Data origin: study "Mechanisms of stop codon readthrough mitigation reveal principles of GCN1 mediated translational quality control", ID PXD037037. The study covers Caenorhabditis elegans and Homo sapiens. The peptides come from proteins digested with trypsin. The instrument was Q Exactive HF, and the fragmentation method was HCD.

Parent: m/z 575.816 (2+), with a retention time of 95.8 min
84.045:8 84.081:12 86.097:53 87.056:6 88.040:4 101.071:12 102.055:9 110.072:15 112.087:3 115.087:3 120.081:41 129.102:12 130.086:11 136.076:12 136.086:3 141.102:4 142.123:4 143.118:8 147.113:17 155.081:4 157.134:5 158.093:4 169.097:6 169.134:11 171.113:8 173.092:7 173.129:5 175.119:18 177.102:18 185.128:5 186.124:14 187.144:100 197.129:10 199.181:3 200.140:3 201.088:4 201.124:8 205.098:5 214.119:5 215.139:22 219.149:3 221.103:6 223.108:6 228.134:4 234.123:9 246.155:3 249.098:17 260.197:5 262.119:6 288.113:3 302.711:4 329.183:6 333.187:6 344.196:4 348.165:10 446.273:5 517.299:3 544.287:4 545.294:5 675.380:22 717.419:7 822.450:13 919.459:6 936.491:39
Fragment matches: 187.14 -> a2; 86.10 -> imm L/I; 120.08 -> imm F; 936.49 -> y8; 215.14 -> b2; 675.38 -> y6; 175.12 -> y1; 822.45 -> y7; 101.07 -> imm Q; 197.13 -> b2-H2O; 234.12 -> int(NF-CO); 84.05 -> imm Q-NH3; 201.12 -> int(LS); 329.18 -> b3; 333.19 -> y3; 919.46 -> y8-NH3; 87.06 -> imm N; 262.12 -> int(NF); 173.13 -> int(LS-CO); 446.27 -> y4; 228.13 -> int(IN); 158.09 -> y1-NH3; 200.14 -> int(IN-CO); 112.09 -> imm R-NH3; 246.16 -> y2
Match: TINFTQLSAR
P(correct): 99%
Chemical formula: C50H83N15O16 | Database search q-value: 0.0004